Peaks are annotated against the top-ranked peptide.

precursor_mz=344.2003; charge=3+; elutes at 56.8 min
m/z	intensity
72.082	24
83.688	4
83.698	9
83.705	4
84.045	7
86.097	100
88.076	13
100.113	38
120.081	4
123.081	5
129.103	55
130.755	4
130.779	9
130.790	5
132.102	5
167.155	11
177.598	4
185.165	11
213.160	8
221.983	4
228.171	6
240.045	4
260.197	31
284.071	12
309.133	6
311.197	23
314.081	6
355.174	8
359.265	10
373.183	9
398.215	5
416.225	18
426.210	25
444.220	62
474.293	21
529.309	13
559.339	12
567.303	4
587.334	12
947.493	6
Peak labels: Imm-V = 72.082, Imm-E-H2O = 84.045, Imm-L/I = 86.097, y1 = 132.102, int VK = 228.171, y2 = 260.197, b3-H2O = 355.174, y3 = 359.265, b3 = 373.183, a4 = 416.225, b4-H2O = 426.210, b4 = 444.220, y4 = 474.293
Peptide call: ERSALDVKL
ID confidence: 99%
Mods: none; Elemental formula: C44H79N13O15; Calculated monoisotopic mass: 1029.5819 Da; Precursor mass error: -2.7 ppm; Source protein: Rac GTPase-activating protein 1 (RACGAP1, Q9H0H5); Protein positions: 64-72; Species: Homo sapiens; Order not fixed by the main ion series: E1-S3

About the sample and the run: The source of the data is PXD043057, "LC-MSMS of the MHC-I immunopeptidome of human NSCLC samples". The sample was sourced from Homo sapiens. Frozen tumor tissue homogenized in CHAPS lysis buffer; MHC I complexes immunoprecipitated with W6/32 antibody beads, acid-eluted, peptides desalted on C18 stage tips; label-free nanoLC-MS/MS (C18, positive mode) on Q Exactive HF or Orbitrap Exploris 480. Conditions of this sample: material: lung tumor tissue; clinical group: non-small cell lung carcinoma; extract: MHC class I immunoprecipitation (W6/32), eluted peptides. There was no protease digestion in this experiment.